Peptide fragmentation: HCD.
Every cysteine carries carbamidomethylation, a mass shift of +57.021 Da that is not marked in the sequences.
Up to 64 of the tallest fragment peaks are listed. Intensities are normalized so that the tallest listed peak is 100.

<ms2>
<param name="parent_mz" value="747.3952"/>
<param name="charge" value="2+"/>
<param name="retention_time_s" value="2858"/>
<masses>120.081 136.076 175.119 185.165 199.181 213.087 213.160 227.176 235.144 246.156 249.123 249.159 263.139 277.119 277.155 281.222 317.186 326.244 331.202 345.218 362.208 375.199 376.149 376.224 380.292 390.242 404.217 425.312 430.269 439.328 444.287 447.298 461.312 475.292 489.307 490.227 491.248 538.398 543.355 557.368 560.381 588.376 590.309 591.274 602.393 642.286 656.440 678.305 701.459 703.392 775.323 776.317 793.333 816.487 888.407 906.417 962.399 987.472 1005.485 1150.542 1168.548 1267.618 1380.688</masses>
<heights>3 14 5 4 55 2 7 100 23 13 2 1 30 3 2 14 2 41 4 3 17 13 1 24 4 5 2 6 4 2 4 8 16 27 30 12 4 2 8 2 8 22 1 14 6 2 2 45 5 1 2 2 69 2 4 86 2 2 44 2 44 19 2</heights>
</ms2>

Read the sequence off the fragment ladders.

At charge 2+, a precursor m/z of 747.3952 gives a neutral mass of 1492.776 Da.

Take water plus a proton (19.018) as the start and read the y series from the C-terminus:
y1 175.119: +156.101 = R
y2 246.156: +71.037 = A
y3 375.199: +129.043 = E
y4 490.227: +115.028 = D
y5 591.274: +101.047 = T
y6 678.305: +87.031 = S
y7 793.333: +115.028 = D
y8 906.417: +113.084 = L/I
y9 1005.485: +99.068 = V
y10 1168.548: +163.063 = Y
y11 1267.618: +99.070 = V
Subtracting the last y ion from MH+: 226.17 = tentatively L/I + L/I

b ions: N-terminus first, starting mass one proton (1.007):
b2 227.176: +226.169 = tentatively L/I + L/I
b3 326.244: +99.068 = V
b4 489.307: +163.063 = Y
b5 588.376: +99.069 = V
b6 701.459: +113.083 = L/I
b7 816.487: +115.028 = D

So far the sequence reads {226.169}VYVLDSTDEAR, with masses in place of the unread parts. L stands for leucine or isoleucine, which have the same mass.

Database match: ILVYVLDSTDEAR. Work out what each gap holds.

226.169 = IL (calculated 226.168)
Total: 1492.777 Da calculated, 1492.776 Da from the precursor.

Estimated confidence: firm
Matched peaks:
175.12	y1
246.16	y2
375.20	y3
490.23	y4
591.27	y5
678.31	y6
793.33	y7
906.42	y8
1005.49	y9
1168.55	y10
1267.62	y11
227.18	b2
326.24	b3
489.31	b4
588.38	b5
701.46	b6
816.49	b7
775.32	y7-H2O
888.41	y8-H2O
987.47	y9-H2O
1150.54	y10-H2O
199.18	a2
461.31	a4
560.38	a5
185.17	int. LV-CO
213.16	int. LV
235.14	int. VY-CO
263.14	int. VY
362.21	int. VYV
376.22	int. LVY
475.29	int. LVYV
491.25	int. YVLD
136.08	Imm-Y